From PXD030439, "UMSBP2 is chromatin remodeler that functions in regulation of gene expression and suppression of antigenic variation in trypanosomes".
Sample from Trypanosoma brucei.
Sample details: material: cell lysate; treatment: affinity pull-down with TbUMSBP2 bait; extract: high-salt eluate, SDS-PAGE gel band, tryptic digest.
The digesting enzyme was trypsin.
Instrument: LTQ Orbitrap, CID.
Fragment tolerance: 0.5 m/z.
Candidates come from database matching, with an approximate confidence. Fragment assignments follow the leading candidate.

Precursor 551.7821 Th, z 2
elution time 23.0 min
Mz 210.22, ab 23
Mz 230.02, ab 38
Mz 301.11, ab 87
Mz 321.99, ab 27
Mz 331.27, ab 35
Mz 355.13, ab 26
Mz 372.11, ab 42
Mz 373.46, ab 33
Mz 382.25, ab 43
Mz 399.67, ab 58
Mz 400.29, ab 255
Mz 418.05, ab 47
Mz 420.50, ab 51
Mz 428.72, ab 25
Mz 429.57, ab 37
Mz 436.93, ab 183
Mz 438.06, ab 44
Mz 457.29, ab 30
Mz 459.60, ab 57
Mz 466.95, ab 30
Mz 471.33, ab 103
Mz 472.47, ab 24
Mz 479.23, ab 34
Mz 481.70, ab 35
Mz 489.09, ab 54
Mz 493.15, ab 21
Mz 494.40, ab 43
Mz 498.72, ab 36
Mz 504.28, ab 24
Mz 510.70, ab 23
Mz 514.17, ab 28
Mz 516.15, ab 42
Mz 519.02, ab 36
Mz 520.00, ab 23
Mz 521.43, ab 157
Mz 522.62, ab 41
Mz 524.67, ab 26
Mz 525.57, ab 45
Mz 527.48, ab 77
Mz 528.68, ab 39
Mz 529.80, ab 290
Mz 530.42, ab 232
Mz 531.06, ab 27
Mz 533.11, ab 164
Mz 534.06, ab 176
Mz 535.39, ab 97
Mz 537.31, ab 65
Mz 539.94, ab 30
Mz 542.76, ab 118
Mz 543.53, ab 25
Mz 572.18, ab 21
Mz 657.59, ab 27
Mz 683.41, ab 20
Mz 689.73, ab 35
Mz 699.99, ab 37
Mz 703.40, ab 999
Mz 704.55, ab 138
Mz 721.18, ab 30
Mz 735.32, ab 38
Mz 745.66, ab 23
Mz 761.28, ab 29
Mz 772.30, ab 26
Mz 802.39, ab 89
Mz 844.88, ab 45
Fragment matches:
331.27,y3
703.40,y6
802.39,y7
230.02,b2
301.11,b3
400.29,b4
772.30,b7
382.25,b4-H2O
479.23,b5-H2O
372.11,a4
542.76,prec-H2O^2
704.55,y6+i
First choice: DNAVPFQSPK [near certain, 99%]
Chemical formula: C49H75N13O16; Calculated monoisotopic mass: 1101.5455 Da; Mass error: +3.8 ppm; Explained intensity: 39%; Bonds covered: 4 of 9; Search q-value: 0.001; From protein: Mitochondrial RNA binding complex 1 subunit (Tb03.30P12.70, Q57ZF2); Residues: 275-284; Taxon: Trypanosoma brucei; Order not shown by the fragments: D1-N2, P5-Q7, S8-K10